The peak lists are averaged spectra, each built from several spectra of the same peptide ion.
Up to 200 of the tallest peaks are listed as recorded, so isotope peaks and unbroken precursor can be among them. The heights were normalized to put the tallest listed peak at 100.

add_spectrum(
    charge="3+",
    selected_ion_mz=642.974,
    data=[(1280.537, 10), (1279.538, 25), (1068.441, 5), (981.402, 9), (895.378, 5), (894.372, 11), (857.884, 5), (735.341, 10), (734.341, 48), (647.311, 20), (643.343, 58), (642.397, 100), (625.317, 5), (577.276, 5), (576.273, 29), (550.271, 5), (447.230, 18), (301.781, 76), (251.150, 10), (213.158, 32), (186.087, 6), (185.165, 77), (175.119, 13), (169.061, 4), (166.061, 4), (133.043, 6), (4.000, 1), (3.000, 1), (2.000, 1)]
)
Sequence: VLGQLHGGPSSC(+57.02)SAT(+27.99)GTNR
ID confidence: very likely
Other candidates: VLGQLHGGPSSC(+57.02)SATGT(+27.99)NR - long shot
The fragments leave the site open.
Elemental formula: C77H127N27O29S
Monoisotopic mass: 1925.9014 Da
Share of listed intensity explained: 58%
Stretches of unproven order: V1-L2, G3-H6, G7-P9, G16-N18
Identified fragments for the first candidate: 133.04: immonium C(cam); 175.12: y1; 185.17: a2; 186.09: GQ internal; 213.16: b2; 251.15: LH internal; 447.23: y4; 576.27: y5; 577.28: y5 iso1; 647.31: y6; 734.34: y7; 735.34: y7 iso1; 857.88: y17^2; 894.37: y8; 895.38: y8 iso1; 981.40: y9; 1068.44: y10; 1279.54: y13; 1280.54: y13 iso1

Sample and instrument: Organism of origin: Escherichia coli. These are HCD spectra.